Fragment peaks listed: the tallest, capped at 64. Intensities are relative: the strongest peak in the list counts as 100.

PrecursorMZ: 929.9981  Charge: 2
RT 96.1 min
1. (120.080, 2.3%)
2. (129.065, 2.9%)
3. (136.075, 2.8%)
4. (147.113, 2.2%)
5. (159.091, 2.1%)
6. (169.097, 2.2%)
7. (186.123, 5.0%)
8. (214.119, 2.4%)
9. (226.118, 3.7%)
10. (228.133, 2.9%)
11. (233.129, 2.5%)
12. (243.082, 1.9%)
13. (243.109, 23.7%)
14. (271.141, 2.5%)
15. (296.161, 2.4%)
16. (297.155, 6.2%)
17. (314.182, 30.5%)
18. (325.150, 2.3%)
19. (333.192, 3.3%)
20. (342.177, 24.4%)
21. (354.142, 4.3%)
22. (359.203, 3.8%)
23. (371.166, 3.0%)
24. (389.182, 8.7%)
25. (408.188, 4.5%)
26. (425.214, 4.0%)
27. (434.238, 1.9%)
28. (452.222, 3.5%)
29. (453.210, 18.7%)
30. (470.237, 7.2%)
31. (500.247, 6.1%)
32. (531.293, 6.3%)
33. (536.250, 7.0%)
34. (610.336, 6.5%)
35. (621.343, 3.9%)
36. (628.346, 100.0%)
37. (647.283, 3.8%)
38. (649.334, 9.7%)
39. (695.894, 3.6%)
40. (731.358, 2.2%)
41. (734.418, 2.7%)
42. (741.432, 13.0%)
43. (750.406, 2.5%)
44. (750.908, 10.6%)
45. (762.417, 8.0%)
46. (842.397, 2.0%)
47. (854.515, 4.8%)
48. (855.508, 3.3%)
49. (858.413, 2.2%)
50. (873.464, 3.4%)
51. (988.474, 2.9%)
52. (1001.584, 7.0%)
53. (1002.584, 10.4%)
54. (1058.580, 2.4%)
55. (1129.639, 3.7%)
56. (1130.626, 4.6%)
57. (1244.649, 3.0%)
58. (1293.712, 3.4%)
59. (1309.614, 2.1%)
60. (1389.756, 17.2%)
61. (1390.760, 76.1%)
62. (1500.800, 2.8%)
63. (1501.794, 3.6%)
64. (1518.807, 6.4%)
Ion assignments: immonium F at 120.080, b2+ at 129.065, immonium Y at 136.075, y1+ at 147.113, immonium W at 159.091, int(NV-CO) at 186.123, int(NV) at 214.119, int(QP) at 226.118, int(VQ) at 228.133, b3+ at 243.109, int(GNV) at 271.141, int(PPT) at 296.161, a4+ at 314.182, b4-NH3+ at 325.150, y2+ at 333.192, b4+ at 342.177, int(QPY) at 389.182, y3+ at 434.238, b5-H2O+ at 452.222, b5-NH3+ at 453.210, b5+ at 470.237, y4+ at 531.293, int(PYQF) at 536.250, y5-H2O+ at 610.336, y5+ at 628.346, int(PYQFI) at 649.334, y6+ at 741.432, y12-H2O++ at 750.406, int(PYQFIL) at 762.417, y7+ at 854.515, b8+ at 858.413, y8+ at 1001.584, y9+ at 1129.639, y11+ at 1389.756, y12-NH3+ at 1500.800, y12-NH3+ isotope at 1501.794
Best match: AGNVQPYQFILPPTWK
Estimated confidence: 0.99
Modifications: none
Molecular formula: C90H131N21O22
Precursor error: +2.1 ppm
Explained intensity: 65%
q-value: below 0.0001
Protein match: PsbP domain-containing protein 6 (KIW84_032724, A0A9D4XYQ7)
Residues: 102-117
Precursor neutral mass: 1857.982 Da
Order taken from the database: A1-G2, P6-Y7

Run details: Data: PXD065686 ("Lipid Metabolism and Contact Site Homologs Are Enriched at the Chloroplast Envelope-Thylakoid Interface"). In terms of species, the sample is from Lathyrus oleraceus. Sample conditions: material: chloroplast membrane fraction; extract: sucrose gradient membrane fraction, in-gel tryptic digest. Digest: trypsin. What were the spectra measured on? Orbitrap Eclipse.